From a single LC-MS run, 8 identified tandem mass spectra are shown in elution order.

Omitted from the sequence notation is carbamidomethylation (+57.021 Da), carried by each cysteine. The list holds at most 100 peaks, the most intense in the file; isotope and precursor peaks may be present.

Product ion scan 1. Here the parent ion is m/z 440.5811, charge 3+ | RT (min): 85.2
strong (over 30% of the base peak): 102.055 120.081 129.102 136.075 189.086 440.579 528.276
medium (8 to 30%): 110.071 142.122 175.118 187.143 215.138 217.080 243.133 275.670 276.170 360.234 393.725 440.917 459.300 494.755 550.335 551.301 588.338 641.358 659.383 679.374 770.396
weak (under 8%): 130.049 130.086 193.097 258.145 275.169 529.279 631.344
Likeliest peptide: ERLELEFKQK, probability 0.90
Peak identities: {"102.055": "a(1)", "120.081": "imm(F)", "129.102": "y(1)-H2O", "130.086": "y(1)-NH3", "258.145": "y(2)-NH3", "275.169": "y(2)", "275.670": "y(4)++", "440.579": "precursor+++", "440.917": "precursor+++ M+1", "528.276": "b(4)", "529.279": "b(4) M+1", "550.335": "y(4)", "641.358": "b(5)", "679.374": "y(5)", "770.396": "b(6)"}

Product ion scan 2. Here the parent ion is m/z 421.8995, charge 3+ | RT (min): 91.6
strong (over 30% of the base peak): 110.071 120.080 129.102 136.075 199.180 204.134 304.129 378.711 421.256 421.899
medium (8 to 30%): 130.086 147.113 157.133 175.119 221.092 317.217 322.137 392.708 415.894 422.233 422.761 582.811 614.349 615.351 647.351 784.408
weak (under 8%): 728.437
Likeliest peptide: VYRIDHYLGK, probability 0.99
Peak identities: {"110.071": "imm(H)", "129.102": "y(1)-H2O", "130.086": "y(1)-NH3", "136.075": "imm(Y)", "147.113": "y(1)", "204.134": "y(2)", "317.217": "y(3)", "392.708": "b(6)++", "415.894": "precursor-H2O+++", "421.899": "precursor+++", "422.233": "precursor+++ M+1", "582.811": "y(9)++", "647.351": "b(5)", "784.408": "b(6)"}

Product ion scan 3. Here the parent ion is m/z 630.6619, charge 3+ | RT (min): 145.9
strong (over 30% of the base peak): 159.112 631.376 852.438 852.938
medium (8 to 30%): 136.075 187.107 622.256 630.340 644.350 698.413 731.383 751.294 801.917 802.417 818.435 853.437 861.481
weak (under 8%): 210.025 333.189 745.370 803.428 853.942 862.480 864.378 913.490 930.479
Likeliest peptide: SVTINRLELLECEGTR, probability 0.90
Peak identities: {"159.112": "a(2)", "187.107": "b(2)", "333.189": "y(3)", "622.256": "y(5)", "745.370": "y(12)++", "751.294": "y(6)", "801.917": "y(13)++", "852.438": "y(14)++", "852.938": "y(14)++ M+1", "853.437": "y(14)++ M+2", "853.942": "y(14)++ M+3", "864.378": "y(7)", "913.490": "b(8)"}
Probable second peptide in the scan: ERLVTVYVQASPLVCR/3 at m/z 630.68, with y(5) 644.350, b(6) 698.413, y(6) 731.383, y(7) 802.417, b(7) 861.481, y(8) 930.479

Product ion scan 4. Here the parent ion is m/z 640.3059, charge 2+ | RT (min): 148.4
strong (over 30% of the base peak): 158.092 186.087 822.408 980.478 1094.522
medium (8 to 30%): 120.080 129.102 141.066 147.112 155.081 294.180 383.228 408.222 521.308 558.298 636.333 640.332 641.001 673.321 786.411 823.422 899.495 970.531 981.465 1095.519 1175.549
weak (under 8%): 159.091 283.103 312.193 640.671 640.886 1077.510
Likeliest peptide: NANGTWDLNFK, probability 0.99
Peak identities: {"120.080": "imm(F)", "129.102": "y(1)-H2O", "147.112": "y(1)", "158.092": "a(2)", "159.091": "imm(W)", "186.087": "b(2)", "283.103": "b(3)-NH3", "294.180": "y(2)", "408.222": "y(3)", "521.308": "y(4)", "636.333": "y(5)", "822.408": "y(6)", "980.478": "y(8)", "1094.522": "y(9)", "1095.519": "y(9) M+1"}

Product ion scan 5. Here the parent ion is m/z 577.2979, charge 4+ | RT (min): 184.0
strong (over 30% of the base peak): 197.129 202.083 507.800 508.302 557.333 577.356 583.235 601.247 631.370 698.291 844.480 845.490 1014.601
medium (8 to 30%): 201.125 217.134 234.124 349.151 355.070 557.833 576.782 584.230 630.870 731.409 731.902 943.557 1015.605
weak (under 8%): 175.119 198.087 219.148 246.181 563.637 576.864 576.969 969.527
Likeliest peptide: QLEDDPFSNFVAVNDKGAIVK, probability 0.90
Peak identities: {"202.083": "int(SN)", "246.181": "y(2)", "349.151": "int(FSN)", "507.800": "y(10)++", "508.302": "y(10)++ M+1", "557.333": "y(11)++", "557.833": "y(11)++ M+1", "583.235": "b(5)-H2O", "601.247": "b(5)", "630.870": "y(12)++", "698.291": "b(6)", "731.409": "y(14)++", "844.480": "y(8)", "845.490": "y(8) M+1", "943.557": "y(9)", "1014.601": "y(10)", "1015.605": "y(10) M+1"}

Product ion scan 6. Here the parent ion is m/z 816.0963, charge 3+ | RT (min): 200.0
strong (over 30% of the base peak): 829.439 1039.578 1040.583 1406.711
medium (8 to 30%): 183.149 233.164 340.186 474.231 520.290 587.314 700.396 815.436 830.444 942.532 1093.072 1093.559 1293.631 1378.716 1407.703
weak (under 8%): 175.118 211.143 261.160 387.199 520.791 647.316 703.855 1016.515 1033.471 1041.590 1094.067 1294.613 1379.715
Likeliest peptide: FIDQVREQYNLPIEILSPDR picked at isotope +1, probability 0.90
Peak identities: {"175.118": "y(1)", "183.149": "int(LP-CO)", "211.143": "int(LP)", "233.164": "a(2)", "261.160": "b(2)", "340.186": "int(PIE)", "387.199": "y(3)", "474.231": "y(4)", "520.290": "y(9)++", "520.791": "y(9)++ M+1", "587.314": "y(5)", "647.316": "b(10)++", "700.396": "y(6)", "703.855": "b(11)++", "829.439": "y(7)", "830.444": "y(7) M+1", "942.532": "y(8)", "1016.515": "b(8)", "1039.578": "y(9)", "1040.583": "y(9) M+1", "1041.590": "y(9) M+2", "1093.072": "y(18)++", "1293.631": "b(10)", "1378.716": "a(11)", "1379.715": "a(11) M+1", "1406.711": "b(11)", "1407.703": "b(11) M+1"}

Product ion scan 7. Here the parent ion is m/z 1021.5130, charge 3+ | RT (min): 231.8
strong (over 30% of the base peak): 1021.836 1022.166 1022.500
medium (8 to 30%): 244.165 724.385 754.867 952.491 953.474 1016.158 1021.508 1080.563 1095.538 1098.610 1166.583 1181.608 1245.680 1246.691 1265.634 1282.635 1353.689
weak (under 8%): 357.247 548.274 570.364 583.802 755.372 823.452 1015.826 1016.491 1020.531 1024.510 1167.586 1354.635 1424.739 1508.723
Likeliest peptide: [Gln->pyro-Glu]-QRVETEQVAAAVNQMAATTQEVANHVQR, probability 0.90
Peak identities: {"548.274": "b(10)++", "583.802": "b(11)++", "724.385": "y(6)", "823.452": "y(7)", "952.491": "y(8)", "953.474": "b(8)", "1015.826": "precursor-NH3+++", "1021.508": "precursor+++", "1024.510": "b(9)", "1080.563": "y(9)", "1095.538": "b(10)", "1166.583": "b(11)", "1167.586": "b(11) M+1", "1181.608": "y(10)", "1265.634": "b(12)", "1282.635": "y(11)", "1353.689": "y(12)", "1424.739": "y(13)"}

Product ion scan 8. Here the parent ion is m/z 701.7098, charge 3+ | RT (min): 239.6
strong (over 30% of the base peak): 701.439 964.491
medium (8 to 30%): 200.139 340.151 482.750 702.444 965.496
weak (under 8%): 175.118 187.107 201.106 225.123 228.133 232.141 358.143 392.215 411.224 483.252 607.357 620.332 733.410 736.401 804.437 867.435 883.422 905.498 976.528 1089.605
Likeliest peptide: NIEEGGSLTIIATALVETGSK, probability 0.90
Peak identities: {"200.139": "a(2)", "228.133": "b(2)", "340.151": "b(3)-NH3", "392.215": "y(4)", "620.332": "y(6)", "733.410": "y(7)", "804.437": "y(8)", "883.422": "b(9)-H2O", "905.498": "y(9)", "976.528": "y(10)", "1089.605": "y(11)"}

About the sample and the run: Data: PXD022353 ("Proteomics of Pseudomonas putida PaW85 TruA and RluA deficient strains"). The biological material was derived from Pseudomonas putida KT2440. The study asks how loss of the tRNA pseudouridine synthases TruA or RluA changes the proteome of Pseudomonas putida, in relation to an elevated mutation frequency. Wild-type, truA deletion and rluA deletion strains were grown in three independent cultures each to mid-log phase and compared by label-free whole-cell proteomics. Experimental condition: strain: PaW85 (KT2440 isogenic); material: whole cells; genotype: truA deletion; medium: M9 glucose + casamino acids; time: mid-log phase. Digestion of the proteins employed trypsin. The mass spectrometer used for acquisition was LTQ Orbitrap XL.